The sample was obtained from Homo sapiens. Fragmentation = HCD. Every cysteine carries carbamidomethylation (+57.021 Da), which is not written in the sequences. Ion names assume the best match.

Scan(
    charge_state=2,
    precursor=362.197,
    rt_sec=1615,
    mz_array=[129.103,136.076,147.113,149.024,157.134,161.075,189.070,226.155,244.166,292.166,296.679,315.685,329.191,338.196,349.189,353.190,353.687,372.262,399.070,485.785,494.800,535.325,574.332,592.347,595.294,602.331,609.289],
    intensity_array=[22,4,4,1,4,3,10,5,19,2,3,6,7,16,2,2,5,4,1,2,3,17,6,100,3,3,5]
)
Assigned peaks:
  147.11 y1
  244.17 y2
  372.26 y3
  535.33 y4
  592.35 y5
  296.68 y5++
  189.07 b2
  129.10 y1-H2O
  226.16 y2-H2O
  161.08 a2
  353.19 parent-H2O++
  353.69 parent-NH3++
  292.17 internal YK
  349.19 internal GYK
  136.08 imm(Y)
What it could be:
1. MGYKPK (0.99)
PTMs: none
Chemical formula: C33H54N8O8S
Matched intensity: 79%
Backbone bonds with an ion: 5 of 5
Taxon: Homo sapiens
Neutral mass: 722.379 Da
Stretches of unproven order: none